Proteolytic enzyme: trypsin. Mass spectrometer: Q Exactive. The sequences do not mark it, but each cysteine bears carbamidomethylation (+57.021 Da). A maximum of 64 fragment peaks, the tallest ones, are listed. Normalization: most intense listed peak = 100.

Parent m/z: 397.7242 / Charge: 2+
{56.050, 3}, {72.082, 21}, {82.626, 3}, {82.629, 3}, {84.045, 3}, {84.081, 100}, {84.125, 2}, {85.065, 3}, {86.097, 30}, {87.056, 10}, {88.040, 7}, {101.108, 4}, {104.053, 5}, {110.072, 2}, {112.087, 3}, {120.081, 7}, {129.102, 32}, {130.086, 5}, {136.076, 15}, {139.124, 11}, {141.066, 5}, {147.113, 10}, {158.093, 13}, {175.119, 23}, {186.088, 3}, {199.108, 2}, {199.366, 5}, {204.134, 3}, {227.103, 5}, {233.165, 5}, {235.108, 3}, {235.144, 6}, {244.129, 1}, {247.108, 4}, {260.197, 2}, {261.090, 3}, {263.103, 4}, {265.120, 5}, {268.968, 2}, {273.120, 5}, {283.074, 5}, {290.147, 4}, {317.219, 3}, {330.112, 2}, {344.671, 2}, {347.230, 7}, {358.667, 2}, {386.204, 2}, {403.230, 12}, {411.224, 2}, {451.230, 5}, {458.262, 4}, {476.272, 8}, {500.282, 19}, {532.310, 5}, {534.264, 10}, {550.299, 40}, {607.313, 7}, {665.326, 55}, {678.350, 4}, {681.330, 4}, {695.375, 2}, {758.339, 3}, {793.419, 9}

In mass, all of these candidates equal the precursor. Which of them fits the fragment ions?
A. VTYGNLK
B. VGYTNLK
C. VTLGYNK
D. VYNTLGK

D: VYNTLGK. Matched b and y ions per candidate: 3 for A, 3 for B, 2 for C and 5 for D.

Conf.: 0.98
Annotation: V immonium 72.082, K-NH3 immonium 84.081, L/I immonium 86.097, N immonium 87.056, K immonium 101.108, y1-H2O 129.102, y1-NH3 130.086, Y immonium 136.076, y1 147.113, y2 204.134, a2 235.144, y3 317.219, y5 532.310, y6-NH3 678.350, y6 695.375